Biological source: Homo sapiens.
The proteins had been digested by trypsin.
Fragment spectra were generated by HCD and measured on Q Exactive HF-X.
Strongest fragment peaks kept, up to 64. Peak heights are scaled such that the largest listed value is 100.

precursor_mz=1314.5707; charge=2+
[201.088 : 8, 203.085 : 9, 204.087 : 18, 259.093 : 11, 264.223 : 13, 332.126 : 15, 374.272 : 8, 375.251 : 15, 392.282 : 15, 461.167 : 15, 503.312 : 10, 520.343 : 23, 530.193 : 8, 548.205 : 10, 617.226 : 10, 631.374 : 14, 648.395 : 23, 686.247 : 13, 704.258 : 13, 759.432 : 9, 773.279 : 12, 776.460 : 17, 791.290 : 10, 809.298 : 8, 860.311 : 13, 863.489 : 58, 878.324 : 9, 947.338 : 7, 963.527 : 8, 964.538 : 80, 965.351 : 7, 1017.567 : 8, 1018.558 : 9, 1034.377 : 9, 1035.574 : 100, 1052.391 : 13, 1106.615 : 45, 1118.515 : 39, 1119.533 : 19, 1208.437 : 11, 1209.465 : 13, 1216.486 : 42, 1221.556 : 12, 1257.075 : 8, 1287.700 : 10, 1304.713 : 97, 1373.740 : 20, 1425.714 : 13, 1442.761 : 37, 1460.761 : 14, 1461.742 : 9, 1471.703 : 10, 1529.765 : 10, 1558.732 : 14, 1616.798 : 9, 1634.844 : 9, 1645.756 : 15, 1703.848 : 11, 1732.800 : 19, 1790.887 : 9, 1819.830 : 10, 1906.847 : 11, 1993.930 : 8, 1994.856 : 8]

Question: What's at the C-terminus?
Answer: That is lysine (K).

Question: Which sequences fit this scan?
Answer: MAEESSSSSSSSS[Phospho]PTAATSQQQQLK[Label:2H(4)]
Certainty: confident

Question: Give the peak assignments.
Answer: y2 264.223, y3 392.282, y4 520.343, y5 648.395, y6 776.460, y7 863.489, y8 964.538, y9 1035.574, y10 1106.615, y12 1304.713, y13 1471.703, y14 1558.732, y15 1645.756, y16 1732.800, y17 1819.830, y18 1906.847, y19 1993.930, b2 203.085, b3 332.126, b4 461.167, b5 548.205, b8 809.298, y3-H2O 374.272, y3-NH3 375.251, y4-NH3 503.312, y5-NH3 631.374, y6-NH3 759.432, y9-H2O 1017.567, y9-NH3 1018.558, y12-NH3 1287.700, y13-H3PO4 1373.740, y14-H3PO4 1460.761, y16-H3PO4 1634.844, b5-H2O 530.193, b6-H2O 617.226, b7-H2O 704.258, b8-H2O 791.290, b9-H2O 878.324, b10-H2O 965.351, b11-H2O 1052.391, internal AE 201.088, internal EE 259.093